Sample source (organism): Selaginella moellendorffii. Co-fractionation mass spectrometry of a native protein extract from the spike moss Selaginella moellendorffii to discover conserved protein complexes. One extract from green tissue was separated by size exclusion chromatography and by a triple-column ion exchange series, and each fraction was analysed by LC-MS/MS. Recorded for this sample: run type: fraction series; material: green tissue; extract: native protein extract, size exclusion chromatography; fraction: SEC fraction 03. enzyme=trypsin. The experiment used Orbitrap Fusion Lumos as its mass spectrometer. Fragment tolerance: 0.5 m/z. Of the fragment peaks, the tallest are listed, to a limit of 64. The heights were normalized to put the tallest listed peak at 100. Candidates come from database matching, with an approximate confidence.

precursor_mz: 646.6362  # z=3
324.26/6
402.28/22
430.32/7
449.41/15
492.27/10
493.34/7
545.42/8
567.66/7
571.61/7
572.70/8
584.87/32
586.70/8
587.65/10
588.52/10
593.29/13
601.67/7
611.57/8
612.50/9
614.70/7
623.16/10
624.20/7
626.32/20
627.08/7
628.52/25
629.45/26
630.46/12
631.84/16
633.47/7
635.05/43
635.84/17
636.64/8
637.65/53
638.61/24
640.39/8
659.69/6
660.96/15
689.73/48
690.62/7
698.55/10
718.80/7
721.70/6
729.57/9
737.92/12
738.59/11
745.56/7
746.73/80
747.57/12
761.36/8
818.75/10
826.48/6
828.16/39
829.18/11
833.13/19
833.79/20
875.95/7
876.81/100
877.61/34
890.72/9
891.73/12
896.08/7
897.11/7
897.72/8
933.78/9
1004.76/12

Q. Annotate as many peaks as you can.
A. y6 (698.55), y7 (826.48), y8^2+ (449.41), y10^2+ (587.65), y11^2+ (660.96), y12^2+ (689.73), y14^2+ (828.16), y15^2+ (876.81), y15^3+ (584.87), b12^2+ or y13^2+ (746.73)

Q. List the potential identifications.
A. WPYNGFFEAQDHASIR
Reliability: very high

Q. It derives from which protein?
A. Cytochrome c domain-containing protein (SELMODRAFT_177642, D8S7R5), residues 67 to 82.

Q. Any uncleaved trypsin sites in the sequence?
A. No.

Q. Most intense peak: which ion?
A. For m/z 876.81, the assignment is y15^2+: the last 15 residues (PYNGFFEAQDHASIR), charge 2+.

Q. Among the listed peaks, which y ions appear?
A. y6, y7, y8, y10, y11, y12, y14 and y15.